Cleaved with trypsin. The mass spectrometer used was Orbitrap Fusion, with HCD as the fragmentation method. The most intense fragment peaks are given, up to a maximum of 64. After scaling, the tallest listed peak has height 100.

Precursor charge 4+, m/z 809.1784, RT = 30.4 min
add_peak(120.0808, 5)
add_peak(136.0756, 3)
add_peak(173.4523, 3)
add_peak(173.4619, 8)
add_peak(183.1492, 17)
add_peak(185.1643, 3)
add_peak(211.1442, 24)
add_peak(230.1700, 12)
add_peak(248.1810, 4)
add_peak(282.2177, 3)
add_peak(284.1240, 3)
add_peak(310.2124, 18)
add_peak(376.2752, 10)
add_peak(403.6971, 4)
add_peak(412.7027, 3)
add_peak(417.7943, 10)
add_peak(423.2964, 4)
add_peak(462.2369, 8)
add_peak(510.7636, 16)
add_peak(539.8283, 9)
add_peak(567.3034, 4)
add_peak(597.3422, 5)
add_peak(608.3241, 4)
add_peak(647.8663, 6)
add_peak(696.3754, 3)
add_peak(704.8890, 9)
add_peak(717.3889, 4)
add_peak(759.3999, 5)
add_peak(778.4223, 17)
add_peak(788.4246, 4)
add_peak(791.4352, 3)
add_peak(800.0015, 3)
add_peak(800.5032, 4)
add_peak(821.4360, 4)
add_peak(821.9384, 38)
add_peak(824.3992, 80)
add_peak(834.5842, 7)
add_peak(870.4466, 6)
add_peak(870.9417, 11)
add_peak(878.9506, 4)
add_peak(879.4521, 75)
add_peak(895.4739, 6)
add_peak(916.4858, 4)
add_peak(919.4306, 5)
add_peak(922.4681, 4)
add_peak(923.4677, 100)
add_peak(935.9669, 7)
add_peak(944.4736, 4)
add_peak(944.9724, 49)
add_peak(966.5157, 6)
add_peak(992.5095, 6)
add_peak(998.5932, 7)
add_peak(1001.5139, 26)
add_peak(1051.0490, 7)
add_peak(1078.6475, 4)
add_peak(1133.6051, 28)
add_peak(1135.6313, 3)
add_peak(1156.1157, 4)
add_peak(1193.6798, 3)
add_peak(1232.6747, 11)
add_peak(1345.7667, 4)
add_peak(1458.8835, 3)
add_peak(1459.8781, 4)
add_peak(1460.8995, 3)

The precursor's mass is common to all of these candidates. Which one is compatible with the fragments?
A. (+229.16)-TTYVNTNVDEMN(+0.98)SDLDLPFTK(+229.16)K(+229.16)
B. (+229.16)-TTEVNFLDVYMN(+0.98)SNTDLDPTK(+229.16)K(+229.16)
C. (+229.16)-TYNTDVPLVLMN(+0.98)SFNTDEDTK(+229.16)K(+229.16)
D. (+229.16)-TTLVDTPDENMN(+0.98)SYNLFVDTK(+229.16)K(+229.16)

C: (+229.16)-TYNTDVPLVLMN(+0.98)SFNTDEDTK(+229.16)K(+229.16). Matching b and y ions: 3 for A, 4 for B, 22 for C and 3 for D.

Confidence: 0.98
Fragment matches:
376.2752  y1+ +K(+229.16)
834.5842  y3+ +TK(+229.16)
417.7943  y3++
1078.6475  y5+ +ED
539.8283  y5++
1193.6798  y6+ +D
597.3422  y6++
647.8663  y7++ +T
704.8890  y8++ +N
778.4223  y9++ +F
821.9384  y10++ +S
879.4521  y11++ +N(+0.98)
944.9724  y12++ +M
1001.5139  y13++ +L
1051.0490  y14++ +V
1156.1157  y16++ +PL
608.3241  b3+ +(+229.16)-TYN
824.3992  b5+ +TD
923.4677  b6+ +V
1133.6051  b8+ +PL
1232.6747  b9+ +V
1345.7667  b10+ +L
696.3754  y8-NH3++
870.4466  y11-H2O++
870.9417  y11-NH3++
935.9669  y12-H2O++
992.5095  y13-H2O++
895.4739  a6+
183.1492  int PL-CO
211.1442  int PL
310.2124  int VPL
423.2964  int PLVL
120.0808  immonium F
136.0756  immonium Y
230.1700  cleaved tag